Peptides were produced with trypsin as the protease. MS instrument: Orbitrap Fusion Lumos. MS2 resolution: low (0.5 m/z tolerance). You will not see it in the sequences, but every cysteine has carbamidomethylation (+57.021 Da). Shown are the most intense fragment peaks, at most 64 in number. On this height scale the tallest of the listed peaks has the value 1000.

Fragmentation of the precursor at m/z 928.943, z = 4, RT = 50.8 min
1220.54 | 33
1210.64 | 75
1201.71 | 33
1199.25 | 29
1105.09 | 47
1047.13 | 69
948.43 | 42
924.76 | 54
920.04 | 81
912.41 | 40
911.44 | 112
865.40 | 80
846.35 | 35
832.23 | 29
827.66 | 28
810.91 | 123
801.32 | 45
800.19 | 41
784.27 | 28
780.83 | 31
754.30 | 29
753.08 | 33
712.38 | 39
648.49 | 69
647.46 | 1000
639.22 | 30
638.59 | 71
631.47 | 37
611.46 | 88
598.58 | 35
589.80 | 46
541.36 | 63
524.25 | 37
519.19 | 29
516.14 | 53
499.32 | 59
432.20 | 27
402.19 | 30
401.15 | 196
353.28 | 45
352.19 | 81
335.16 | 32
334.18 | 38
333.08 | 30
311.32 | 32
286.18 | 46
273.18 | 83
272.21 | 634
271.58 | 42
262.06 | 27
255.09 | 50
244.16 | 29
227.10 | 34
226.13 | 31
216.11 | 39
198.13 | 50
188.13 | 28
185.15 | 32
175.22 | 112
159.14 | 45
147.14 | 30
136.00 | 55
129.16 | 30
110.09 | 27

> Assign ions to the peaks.
* 175.22 = y1+ +R
* 272.21 = y2+ +P
* 401.15 = y3+ +E
* 516.14 = y4+ +D
* 712.38 = y6+ +PV
* 810.91 = y15++
* 1210.64 = y23++
* 286.18 = b2+ +RE
* 541.36 = b4+ +VR
* 647.46 = b11++
* 1047.13 = b19++
* 129.16 = a1+
* 159.14 = immonium W
* 402.19 = y3+ isotope

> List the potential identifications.
REVRPPAGWEDPNGTNNSDSNGTPQAPRPVDEPR (0.99)

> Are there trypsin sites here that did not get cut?
1, located after R1.

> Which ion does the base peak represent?
The peak at m/z 647.46 comes from b11++, that is, the first 11 residues (REVRPPAGWED), charge 2+.

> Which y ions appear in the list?
y1, y2, y3, y4, y6, y15 and y23.